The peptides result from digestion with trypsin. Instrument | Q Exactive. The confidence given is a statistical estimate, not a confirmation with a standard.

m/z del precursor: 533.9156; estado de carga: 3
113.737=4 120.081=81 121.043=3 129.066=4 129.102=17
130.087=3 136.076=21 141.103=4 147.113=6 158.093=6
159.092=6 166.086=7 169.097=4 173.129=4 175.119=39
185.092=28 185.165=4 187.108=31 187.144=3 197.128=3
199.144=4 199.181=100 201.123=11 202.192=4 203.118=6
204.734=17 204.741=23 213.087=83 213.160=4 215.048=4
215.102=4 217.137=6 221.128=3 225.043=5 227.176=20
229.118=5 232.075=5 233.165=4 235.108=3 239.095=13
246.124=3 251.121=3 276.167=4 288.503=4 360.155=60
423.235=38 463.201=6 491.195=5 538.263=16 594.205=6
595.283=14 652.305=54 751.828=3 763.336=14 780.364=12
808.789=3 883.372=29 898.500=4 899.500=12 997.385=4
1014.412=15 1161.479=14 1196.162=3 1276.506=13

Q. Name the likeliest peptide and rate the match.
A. IIPDFMCQGGDFTR
Probability: 0.99

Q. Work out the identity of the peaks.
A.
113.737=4[unknown] 120.081=81[F immonium] 121.043=3[unknown] 129.066=4[unknown] 129.102=17[unknown]
130.087=3[unknown] 136.076=21[unknown] 141.103=4[unknown] 147.113=6[unknown] 158.093=6[y1-NH3+]
159.092=6[unknown] 166.086=7[unknown] 169.097=4[unknown] 173.129=4[unknown] 175.119=39[y1+]
185.092=28[int(PD-CO)] 185.165=4[unknown] 187.108=31[unknown] 187.144=3[unknown] 197.128=3[unknown]
199.144=4[unknown] 199.181=100[a2+] 201.123=11[unknown] 202.192=4[unknown] 203.118=6[y3-H2O++]
204.734=17[unknown] 204.741=23[unknown] 213.087=83[int(PD)] 213.160=4[unknown] 215.048=4[unknown]
215.102=4[unknown] 217.137=6[unknown] 221.128=3[unknown] 225.043=5[unknown] 227.176=20[b2+]
229.118=5[unknown] 232.075=5[int(CQ)] 233.165=4[unknown] 235.108=3[unknown] 239.095=13[unknown]
246.124=3[unknown] 251.121=3[unknown] 276.167=4[y2+] 288.503=4[unknown] 360.155=60[int(PDF)]
423.235=38[y3+] 463.201=6[unknown] 491.195=5[int(PDFM)] 538.263=16[y4+] 594.205=6[int(PDFMC)]
595.283=14[y5+] 652.305=54[y6+] 751.828=3[unknown] 763.336=14[y7-NH3+] 780.364=12[y7+]
808.789=3[unknown] 883.372=29[y8+] 898.500=4[unknown] 899.500=12[unknown] 997.385=4[y9-NH3+]
1014.412=15[y9+] 1161.479=14[y10+] 1196.162=3[unknown] 1276.506=13[y11+]

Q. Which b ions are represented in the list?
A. b2.

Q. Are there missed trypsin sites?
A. None.

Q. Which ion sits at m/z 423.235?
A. m/z 423.235 = y3+; the last 3 residues (FTR), charge 1+.

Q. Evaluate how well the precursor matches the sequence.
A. That is an error of +1.8 ppm, since the calculated m/z is 533.9147.